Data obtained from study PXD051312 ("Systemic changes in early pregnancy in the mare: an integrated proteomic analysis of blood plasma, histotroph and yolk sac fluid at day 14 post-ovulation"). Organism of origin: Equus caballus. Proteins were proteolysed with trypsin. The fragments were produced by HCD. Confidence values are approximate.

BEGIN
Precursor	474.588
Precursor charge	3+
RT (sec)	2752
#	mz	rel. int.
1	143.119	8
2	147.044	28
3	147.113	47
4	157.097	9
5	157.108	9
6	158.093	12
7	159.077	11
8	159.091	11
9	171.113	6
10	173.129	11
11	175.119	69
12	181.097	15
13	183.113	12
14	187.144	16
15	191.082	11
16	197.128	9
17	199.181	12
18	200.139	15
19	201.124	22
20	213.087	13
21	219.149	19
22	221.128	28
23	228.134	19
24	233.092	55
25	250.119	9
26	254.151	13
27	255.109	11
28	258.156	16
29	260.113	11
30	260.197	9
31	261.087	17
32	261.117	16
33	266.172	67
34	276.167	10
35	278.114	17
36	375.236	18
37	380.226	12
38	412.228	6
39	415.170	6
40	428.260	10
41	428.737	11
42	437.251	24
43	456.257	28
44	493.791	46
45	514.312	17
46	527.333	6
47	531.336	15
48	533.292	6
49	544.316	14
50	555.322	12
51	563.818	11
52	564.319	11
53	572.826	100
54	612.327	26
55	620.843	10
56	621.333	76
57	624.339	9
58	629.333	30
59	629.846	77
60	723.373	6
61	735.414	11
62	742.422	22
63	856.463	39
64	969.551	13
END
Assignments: y1-H2O (157.108), y1-NH3 (158.093), internal GT (159.077), internal VT-CO (173.129), y1 (175.119), internal VT-H2O (183.113), internal LN-CO (200.139), internal VT (201.124), internal LN (228.134), a2 (250.119), y2-H2O (258.156), b2-NH3 (261.087), y4 2+ (266.172), y2 (276.167), b2 (278.114), y3 (375.236), y6 2+ (380.226), y7-NH3 2+ (428.737), y7 2+ (437.251), y8 2+ (493.791), y4-NH3 (514.312), y4 (531.336), y9 2+ (544.316), y10-H2O 2+ (563.818), y10-H2O 2+ isotope (564.319), y10 2+ (572.826), y11-H2O 2+ (620.843), y11-NH3 2+ (621.333), y5-NH3 (629.333), y11 2+ (629.846), y6-NH3 (742.422), y7-NH3 (856.463), y8-NH3 (969.551)
Peptide candidates:
1) YNGTLNLDRVTR, 0.99
PTMs: none; Chemical formula: C60H100N20O20; Monoisotopic mass: 1420.7423 Da; Share of listed intensity explained: 65%; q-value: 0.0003; Protein's organism: Equus caballus; Residues the ladder does not order: L7-D8